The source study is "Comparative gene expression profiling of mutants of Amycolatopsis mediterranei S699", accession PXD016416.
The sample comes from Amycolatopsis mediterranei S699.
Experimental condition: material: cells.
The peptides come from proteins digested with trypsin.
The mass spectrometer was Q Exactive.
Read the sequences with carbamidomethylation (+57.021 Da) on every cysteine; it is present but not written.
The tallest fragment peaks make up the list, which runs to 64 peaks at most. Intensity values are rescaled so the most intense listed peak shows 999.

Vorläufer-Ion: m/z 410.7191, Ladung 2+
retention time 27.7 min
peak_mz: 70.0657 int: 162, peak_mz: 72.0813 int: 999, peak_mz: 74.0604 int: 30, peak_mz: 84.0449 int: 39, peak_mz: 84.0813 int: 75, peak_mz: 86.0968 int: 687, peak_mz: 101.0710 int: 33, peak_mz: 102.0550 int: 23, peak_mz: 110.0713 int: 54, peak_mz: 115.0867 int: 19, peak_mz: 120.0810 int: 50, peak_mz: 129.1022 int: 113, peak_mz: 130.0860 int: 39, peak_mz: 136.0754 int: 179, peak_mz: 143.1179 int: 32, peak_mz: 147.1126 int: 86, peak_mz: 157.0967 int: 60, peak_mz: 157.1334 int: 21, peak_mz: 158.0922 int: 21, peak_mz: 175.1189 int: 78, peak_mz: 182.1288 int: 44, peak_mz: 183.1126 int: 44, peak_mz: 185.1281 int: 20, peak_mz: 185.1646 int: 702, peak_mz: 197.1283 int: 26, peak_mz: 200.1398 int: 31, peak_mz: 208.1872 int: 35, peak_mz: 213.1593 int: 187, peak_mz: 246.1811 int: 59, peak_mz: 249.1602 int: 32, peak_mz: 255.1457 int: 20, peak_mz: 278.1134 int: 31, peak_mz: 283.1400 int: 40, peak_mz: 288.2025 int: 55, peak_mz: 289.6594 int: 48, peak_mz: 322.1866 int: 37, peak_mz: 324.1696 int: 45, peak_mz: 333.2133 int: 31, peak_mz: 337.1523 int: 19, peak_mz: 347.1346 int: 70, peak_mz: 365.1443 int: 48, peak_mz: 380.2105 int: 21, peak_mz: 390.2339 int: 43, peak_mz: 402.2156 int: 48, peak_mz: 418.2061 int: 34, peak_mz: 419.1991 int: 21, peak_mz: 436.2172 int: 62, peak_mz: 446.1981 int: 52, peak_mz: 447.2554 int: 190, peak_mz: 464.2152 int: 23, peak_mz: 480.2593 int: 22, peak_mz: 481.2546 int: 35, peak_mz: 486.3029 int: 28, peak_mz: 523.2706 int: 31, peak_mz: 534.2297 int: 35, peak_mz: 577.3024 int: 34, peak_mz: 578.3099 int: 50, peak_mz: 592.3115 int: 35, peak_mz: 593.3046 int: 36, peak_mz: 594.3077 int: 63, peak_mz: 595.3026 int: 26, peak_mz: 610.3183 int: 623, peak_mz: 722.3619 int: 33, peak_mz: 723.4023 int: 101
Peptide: VGSPTFGR - 65%; alternatively anything else - 35%
Neutral mass: 819.424 Da
Fragment ions: Imm-P 70.0657 | Imm-V 72.0813 | Imm-T 74.0604 | Imm-F 120.0810 | a2 129.1022 | b2 157.0967 | y1-NH3 158.0922 | y1 175.1189 | y4 480.2593 | y5 577.3024